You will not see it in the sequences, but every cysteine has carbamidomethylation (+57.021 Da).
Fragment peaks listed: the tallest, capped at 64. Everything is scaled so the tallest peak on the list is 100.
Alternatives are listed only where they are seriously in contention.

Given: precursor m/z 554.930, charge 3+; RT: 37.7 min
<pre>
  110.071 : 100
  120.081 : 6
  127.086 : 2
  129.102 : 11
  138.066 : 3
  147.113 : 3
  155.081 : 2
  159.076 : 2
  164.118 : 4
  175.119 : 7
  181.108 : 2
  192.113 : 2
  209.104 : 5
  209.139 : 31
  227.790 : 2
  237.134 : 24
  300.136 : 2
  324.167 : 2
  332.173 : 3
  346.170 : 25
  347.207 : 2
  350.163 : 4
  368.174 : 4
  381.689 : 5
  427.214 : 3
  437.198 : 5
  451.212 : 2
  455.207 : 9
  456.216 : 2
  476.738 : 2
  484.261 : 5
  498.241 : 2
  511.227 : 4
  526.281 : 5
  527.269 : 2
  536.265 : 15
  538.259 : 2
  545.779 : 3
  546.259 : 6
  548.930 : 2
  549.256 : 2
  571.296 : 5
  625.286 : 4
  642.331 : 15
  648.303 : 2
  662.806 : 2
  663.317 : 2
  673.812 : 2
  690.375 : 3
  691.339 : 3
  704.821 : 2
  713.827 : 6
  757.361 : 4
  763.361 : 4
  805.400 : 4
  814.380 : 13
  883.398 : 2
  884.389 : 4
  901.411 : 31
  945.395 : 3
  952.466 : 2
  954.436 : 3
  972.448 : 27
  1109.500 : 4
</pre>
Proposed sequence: HVMSVHASGDASHTAR
Reliability: firm, 99%
Calculated monoisotopic mass: 1661.7692 Da
Matched intensity: 81%
Backbone bonds with an ion: 14 of 15
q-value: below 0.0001
From protein: Band 4.1-like protein 3 (Epb41l3, Q9WV92)
Protein's organism: Mus musculus
Observed mass: 1661.768 Da
Ion assignments: 175.119 -> y(1), 347.207 -> y(3), 484.261 -> y(4), 571.296 -> y(5), 642.331 -> y(6), 757.361 -> y(7), 814.380 -> y(8), 901.411 -> y(9), 451.212 -> y(9)++, 972.448 -> y(10), 1109.500 -> y(11), 648.303 -> y(13)++, 713.827 -> y(14)++, 763.361 -> y(15)++, 237.134 -> b(2), 368.174 -> b(3), 455.207 -> b(4), 691.339 -> b(6), 346.170 -> b(6)++, 381.689 -> b(7)++, 511.227 -> b(10)++, 883.398 -> y(9)-H2O, 884.389 -> y(9)-NH3, 954.436 -> y(10)-H2O, 704.821 -> y(14)-H2O++, 350.163 -> b(3)-H2O, 437.198 -> b(4)-H2O, 536.265 -> b(5)-H2O, 209.139 -> a(2), 427.214 -> a(4), 548.930 -> precursor-H2O+++, 549.256 -> precursor-NH3+++, 159.076 -> internal AS, 181.108 -> internal HA-CO, 209.104 -> internal HA, 324.167 -> internal SVH, 110.071 -> imm. H

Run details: Species: Mus musculus. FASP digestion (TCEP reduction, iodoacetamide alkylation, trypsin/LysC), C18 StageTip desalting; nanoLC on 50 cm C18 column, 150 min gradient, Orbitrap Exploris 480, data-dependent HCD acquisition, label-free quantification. Enzyme: trypsin. Acquisition: HCD on Orbitrap Exploris 480.